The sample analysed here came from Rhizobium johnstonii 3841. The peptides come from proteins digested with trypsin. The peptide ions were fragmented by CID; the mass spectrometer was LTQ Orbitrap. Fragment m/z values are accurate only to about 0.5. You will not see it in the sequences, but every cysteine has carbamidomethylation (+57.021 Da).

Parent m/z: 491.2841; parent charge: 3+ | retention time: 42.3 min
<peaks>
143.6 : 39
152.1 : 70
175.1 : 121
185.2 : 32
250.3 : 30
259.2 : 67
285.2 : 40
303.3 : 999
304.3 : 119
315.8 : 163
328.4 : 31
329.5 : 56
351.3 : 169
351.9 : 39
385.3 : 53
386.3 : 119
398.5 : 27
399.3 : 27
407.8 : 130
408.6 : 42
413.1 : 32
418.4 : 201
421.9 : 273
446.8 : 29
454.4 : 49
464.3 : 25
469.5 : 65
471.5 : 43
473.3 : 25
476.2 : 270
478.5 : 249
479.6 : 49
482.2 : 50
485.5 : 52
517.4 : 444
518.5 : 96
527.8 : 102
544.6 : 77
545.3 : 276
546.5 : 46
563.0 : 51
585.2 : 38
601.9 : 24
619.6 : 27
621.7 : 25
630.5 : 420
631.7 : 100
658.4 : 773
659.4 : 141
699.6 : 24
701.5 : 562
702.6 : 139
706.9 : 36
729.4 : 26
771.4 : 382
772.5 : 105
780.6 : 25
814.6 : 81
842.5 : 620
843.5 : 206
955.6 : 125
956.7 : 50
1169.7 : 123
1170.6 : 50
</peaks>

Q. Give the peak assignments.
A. 175.1 (y1) | 259.2 (y4++) | 285.2 (y2-H2O) | 303.3 (y2) | 315.8 (y5++) | 351.3 (y6++) | 385.3 (b3) | 386.3 (b6++) | 407.8 (y7++) | 418.4 (y3) | 421.9 (b7++) | 478.5 (b8++) | 517.4 (y4) | 518.5 (y4 isotope) | 527.8 (b9++) | 544.6 (y9++) | 545.3 (b4) | 546.5 (b4 isotope) | 601.9 (y10++) | 630.5 (y5) | 631.7 (y5 isotope) | 658.4 (y11++ or b5) | 701.5 (y6) | 702.6 (y6 isotope) | 771.4 (b6) | 772.5 (b6 isotope) | 814.6 (y7) | 842.5 (b7) | 843.5 (b7 isotope) | 955.6 (b8) | 956.7 (b8 isotope) | 1169.7 (b10) | 1170.6 (b10 isotope)

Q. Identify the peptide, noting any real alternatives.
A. RLDCLLAIVDKR
Assignment confidence: almost certain, 99%

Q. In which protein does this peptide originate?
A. Ribose-phosphate pyrophosphokinase (prs, Q1MDM1), residues 180 to 191.

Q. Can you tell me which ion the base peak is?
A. The signal at m/z 303.3 corresponds to y2, namely the last 2 residues (KR), charge 1+.